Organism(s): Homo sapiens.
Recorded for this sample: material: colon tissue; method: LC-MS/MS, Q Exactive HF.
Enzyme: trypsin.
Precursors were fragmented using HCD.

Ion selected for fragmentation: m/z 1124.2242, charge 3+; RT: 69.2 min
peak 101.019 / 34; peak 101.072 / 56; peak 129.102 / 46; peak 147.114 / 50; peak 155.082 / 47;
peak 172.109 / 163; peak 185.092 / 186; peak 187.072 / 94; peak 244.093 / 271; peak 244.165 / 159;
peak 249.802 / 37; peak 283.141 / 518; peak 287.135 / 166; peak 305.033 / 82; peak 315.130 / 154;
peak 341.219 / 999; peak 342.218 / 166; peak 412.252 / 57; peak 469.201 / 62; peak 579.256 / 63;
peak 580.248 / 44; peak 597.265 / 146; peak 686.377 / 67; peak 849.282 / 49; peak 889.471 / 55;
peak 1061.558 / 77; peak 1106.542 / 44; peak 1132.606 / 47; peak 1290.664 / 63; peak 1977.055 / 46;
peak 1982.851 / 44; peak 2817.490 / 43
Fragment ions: 101.07 imm(Q), 129.10 y1-H2O, 147.11 y1, 155.08 internal-PG, 187.07 b2, 244.09 b3, 244.17 y2, 283.14 internal-PGQ, 287.14 a4, 315.13 b4, 341.22 y3, 412.25 y4, 469.20 b6, 579.26 b7-H2O, 597.27 b7, 889.47 y9, 1061.56 y11, 1132.61 y12, 1290.66 y14
Putative IDs:
1. GEGAPGQPAEDSVKQEGLDLTGTAATATSFAAPPK at M+1, 90%
PTMs: none; Formula: C144H229N39O54; Theoretical neutral mass: 3368.6372 Da; Matched intensity: 76%; Backbone bonds with an ion: 13 of 34; Protein match: Forkhead box protein P4 (FOXP4, Q8IVH2); Location: 233-267